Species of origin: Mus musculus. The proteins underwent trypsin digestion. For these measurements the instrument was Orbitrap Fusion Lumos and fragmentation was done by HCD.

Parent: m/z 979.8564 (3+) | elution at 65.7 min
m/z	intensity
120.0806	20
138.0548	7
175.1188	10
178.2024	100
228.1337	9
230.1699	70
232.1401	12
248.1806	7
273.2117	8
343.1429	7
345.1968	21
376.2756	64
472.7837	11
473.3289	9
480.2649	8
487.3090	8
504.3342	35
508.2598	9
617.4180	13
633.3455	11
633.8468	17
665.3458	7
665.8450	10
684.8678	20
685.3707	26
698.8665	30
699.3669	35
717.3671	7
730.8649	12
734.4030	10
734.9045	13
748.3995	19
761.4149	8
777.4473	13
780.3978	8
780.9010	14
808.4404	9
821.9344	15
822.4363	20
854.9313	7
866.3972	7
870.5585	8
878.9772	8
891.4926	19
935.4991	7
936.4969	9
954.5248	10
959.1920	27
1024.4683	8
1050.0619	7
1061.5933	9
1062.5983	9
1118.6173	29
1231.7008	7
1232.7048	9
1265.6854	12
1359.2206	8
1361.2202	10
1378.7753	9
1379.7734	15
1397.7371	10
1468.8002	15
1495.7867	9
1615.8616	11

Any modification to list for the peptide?
Yes. The peptide carries the following: a TMT 6/10/11-plex tag on the N-terminus, oxidation on M7, carbamidomethylation on C18 and a TMT 6/10/11-plex tag on K21.

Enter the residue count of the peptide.
Length: 21 residues.

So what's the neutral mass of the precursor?
2936.547 Da, found by subtracting 1.00728 from the m/z and multiplying the difference by 3.

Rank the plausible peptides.
[TMT6plex]-DYPRPIM[Oxidation]PNMVFIGGINC[Carbamidomethyl]LQK[TMT6plex]
Posterior probability: 90%
Not ruled out: [TMT6plex]-DYPRPIMPNM[Oxidation]VFIGGINC[Carbamidomethyl]LQK[TMT6plex], probability 5%

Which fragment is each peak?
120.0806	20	imm. F
138.0548	7	none
175.1188	10	none
178.2024	100	none
228.1337	9	int(IGG)
230.1699	70	cleaved tag
232.1401	12	none
248.1806	7	none
273.2117	8	none
343.1429	7	int(PNM)
345.1968	21	b1
376.2756	64	y1
472.7837	11	none
473.3289	9	none
480.2649	8	a2
487.3090	8	y2-NH3
504.3342	35	y2
508.2598	9	b2
617.4180	13	y3
633.3455	11	none
633.8468	17	none
665.3458	7	b9 2+
665.8450	10	b9 2+ 13C
684.8678	20	none
685.3707	26	none
698.8665	30	none
699.3669	35	none
717.3671	7	none
730.8649	12	b10 2+
734.4030	10	none
734.9045	13	none
748.3995	19	none
761.4149	8	b4
777.4473	13	y4
780.3978	8	b11 2+
780.9010	14	b11 2+ 13C
808.4404	9	none
821.9344	15	none
822.4363	20	none
854.9313	7	none
866.3972	7	none
870.5585	8	none
878.9772	8	none
891.4926	19	y5
935.4991	7	none
936.4969	9	none
954.5248	10	b6-NH3
959.1920	27	none
1024.4683	8	none
1050.0619	7	none
1061.5933	9	y7
1062.5983	9	y7 13C
1118.6173	29	y8
1231.7008	7	y9
1232.7048	9	y9 13C
1265.6854	12	b9-CH4SO
1359.2206	8	none
1361.2202	10	none
1378.7753	9	y10
1379.7734	15	none
1397.7371	10	none
1468.8002	15	none
1495.7867	9	b11-CH4SO
1615.8616	11	none